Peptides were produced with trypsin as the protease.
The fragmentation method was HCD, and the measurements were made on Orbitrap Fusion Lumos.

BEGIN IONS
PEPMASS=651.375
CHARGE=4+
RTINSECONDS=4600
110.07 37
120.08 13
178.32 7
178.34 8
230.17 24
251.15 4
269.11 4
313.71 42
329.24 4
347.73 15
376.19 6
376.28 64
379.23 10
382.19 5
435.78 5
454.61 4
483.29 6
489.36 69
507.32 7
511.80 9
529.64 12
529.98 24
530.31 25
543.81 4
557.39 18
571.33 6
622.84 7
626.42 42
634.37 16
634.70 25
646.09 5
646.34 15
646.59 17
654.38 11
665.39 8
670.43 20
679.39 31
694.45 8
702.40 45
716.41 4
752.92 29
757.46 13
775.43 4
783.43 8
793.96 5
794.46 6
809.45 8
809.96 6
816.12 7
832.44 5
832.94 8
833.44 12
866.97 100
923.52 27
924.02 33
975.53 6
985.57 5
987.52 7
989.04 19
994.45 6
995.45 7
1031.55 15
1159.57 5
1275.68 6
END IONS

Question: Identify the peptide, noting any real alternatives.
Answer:
1. TK(tmt)AGDLRDTGIFLDLMHLK(tmt) (0.99)

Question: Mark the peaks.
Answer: 110.07 (Imm-H); 120.08 (Imm-F); 230.17 (intact tag); 251.15 (int HL); 269.11 (int MH); 313.71 (y3++); 376.19 (int FLD); 376.28 (y1+); 379.23 (y4++); 382.19 (int LMH); 435.78 (y5++); 489.36 (y2+); 543.81 (b8++); 622.84 (b10++); 626.42 (y3+); 634.37 (y14+++); 634.70 (y14+++ isotope); 679.39 (b11++); 702.40 (b5+); 752.92 (b12++); 757.46 (y4+); 866.97 (b14++); 923.52 (b15++); 924.02 (b15++ isotope); 985.57 (y6+); 989.04 (b16++)

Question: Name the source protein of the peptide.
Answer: X-ray repair cross-complementing protein 6 (XRCC6, P12956), residues 188 to 206.

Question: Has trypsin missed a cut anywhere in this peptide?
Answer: 2 skipped, after K2 and R7.

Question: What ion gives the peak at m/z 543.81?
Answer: The identity of the m/z 543.81 peak is b8++: the first 8 residues (TKAGDLRD), charge 2+.

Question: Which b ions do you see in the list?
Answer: b5, b8, b10, b11, b12, b14, b15 and b16.